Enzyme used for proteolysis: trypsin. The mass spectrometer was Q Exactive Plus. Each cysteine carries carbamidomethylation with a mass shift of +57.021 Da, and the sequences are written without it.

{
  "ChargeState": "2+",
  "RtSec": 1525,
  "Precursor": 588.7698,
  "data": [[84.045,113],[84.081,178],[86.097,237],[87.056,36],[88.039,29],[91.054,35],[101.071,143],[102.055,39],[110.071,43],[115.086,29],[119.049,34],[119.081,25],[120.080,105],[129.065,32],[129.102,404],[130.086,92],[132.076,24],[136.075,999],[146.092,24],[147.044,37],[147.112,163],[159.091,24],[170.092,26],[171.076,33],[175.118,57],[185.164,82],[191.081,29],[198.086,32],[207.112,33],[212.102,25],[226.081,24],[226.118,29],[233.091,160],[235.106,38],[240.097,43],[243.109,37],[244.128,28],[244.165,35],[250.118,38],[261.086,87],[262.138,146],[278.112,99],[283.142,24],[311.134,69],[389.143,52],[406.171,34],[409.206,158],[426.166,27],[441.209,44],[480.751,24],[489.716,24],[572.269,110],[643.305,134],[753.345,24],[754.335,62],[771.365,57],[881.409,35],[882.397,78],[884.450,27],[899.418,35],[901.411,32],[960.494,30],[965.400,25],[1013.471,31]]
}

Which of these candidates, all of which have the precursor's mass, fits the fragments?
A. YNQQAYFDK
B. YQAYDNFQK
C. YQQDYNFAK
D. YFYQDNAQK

A, peptide YNQQAYFDK.

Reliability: very high, 99%
Annotated peaks: 84.045 Q-NH3 immonium; 84.081 K-NH3 immonium; 87.056 N immonium; 88.039 D immonium; 101.071 Q immonium; 120.080 F immonium; 129.102 y1-H2O; 130.086 y1-NH3; 136.075 Y immonium; 147.112 y1; 207.112 AY-CO internal; 235.106 AY internal; 243.109 NQ internal; 244.128 y2-H2O; 250.118 a2; 261.086 b2-NH3; 262.138 y2; 278.112 b2; 389.143 b3-NH3; 406.171 b3; 409.206 y3; 426.166 YFD internal; 441.209 y7-H2O(2+); 572.269 y4; 643.305 y5; 754.335 y6-NH3; 771.365 y6; 881.409 y7-H2O; 882.397 y7-NH3; 899.418 y7; 1013.471 y8